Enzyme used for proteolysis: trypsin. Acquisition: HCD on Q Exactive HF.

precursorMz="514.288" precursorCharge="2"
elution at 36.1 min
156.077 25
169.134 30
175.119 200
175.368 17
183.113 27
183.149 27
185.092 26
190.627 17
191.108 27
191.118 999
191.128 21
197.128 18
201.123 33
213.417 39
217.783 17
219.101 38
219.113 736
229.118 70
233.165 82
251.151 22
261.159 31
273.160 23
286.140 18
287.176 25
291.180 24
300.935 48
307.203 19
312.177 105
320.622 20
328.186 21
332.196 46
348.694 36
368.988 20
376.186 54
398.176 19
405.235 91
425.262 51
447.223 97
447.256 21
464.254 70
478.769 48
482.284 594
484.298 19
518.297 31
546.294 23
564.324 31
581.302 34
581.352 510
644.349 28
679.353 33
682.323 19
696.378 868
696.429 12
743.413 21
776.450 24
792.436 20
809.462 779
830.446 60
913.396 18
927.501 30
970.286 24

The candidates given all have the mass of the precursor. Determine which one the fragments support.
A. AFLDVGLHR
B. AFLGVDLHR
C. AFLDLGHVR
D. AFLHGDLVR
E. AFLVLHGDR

Selected: A, AFLDVGLHR.

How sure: confident
What each peak is:
| m/z | ion |
|---|---|
| 175.119 | y1 +R |
| 312.177 | y2 +H |
| 425.262 | y3 +L |
| 482.284 | y4 +G |
| 581.352 | y5 +V |
| 291.180 | y5 2+ |
| 696.378 | y6 +D |
| 348.694 | y6 2+ |
| 809.462 | y7 +L |
| 405.235 | y7 2+ |
| 478.769 | y8 2+ +F |
| 219.113 | b2 +AF |
| 332.196 | b3 +L |
| 447.223 | b4 +D |
| 546.294 | b5 +V |
| 564.324 | y5-NH3 |
| 679.353 | y6-NH3 |
| 792.436 | y7-NH3 |
| 191.118 | a2 |
| 518.297 | a5 |
| 201.123 | int(LD-CO) |
| 229.118 | int(LD) |
| 233.165 | int(FL-CO) |
| 251.151 | int(LH) |
| 261.159 | int(FL) |
| 328.186 | int(LDV) |
| 376.186 | int(FLD) |